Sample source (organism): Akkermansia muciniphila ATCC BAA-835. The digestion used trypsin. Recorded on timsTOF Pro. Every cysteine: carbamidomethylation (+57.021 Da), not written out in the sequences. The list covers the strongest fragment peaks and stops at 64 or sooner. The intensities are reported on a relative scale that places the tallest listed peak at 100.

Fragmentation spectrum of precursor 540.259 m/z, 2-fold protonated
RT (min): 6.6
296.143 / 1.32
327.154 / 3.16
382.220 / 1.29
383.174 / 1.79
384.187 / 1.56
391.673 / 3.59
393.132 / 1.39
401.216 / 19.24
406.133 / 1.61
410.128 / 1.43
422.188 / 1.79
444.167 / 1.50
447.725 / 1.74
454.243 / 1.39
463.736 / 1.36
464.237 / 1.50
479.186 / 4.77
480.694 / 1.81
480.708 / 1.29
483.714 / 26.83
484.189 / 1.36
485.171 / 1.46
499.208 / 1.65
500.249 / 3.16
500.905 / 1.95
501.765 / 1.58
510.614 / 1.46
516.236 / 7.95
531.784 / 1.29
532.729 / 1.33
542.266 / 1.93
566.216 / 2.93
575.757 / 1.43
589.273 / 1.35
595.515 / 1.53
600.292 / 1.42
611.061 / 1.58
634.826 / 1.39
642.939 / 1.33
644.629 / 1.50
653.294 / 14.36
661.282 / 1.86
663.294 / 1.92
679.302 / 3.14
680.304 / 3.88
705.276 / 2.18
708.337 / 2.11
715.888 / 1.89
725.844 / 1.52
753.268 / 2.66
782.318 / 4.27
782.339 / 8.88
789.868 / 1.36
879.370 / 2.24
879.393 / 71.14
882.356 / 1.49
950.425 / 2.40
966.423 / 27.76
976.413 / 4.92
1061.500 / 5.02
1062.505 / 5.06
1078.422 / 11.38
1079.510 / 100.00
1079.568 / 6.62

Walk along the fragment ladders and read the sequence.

Precursor: m/z 540.259; charge: 2+; neutral mass: 1078.503 Da.

y ions in order from the C-terminus, measured from water plus a proton (19.018):
y? 401.216: +382.198 = a gap, not read here
y? 516.236: +115.020 = D
y? 653.294: +137.058 = H
y? 782.339: +129.045 = E
y? 879.393: +97.054 = P
y? 966.423: +87.030 = S
Gap from the last y ion to MH+: 113.09 = L/I

Combined: LSPEHD(382.198 Da). These steps give only the mass of each gap. L stands for leucine or isoleucine, which have the same mass.

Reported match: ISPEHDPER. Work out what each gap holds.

- PER: calculated 382.196, observed 382.198
Total: 1078.504 Da calculated, 1078.503 Da from the precursor.

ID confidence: 0.99
Assignments: 401.216 = y3; 516.236 = y4; 653.294 = y5; 327.154 = y5^2; 782.339 = y6; 391.673 = y6^2; 879.393 = y7; 966.423 = y8; 483.714 = y8^2; 679.302 = b6; 384.187 = y3-NH3; 499.208 = y4-NH3; 661.282 = b6-H2O; 1079.510 = parent; 479.186 = int. PEHD; 705.276 = int. PEHDPE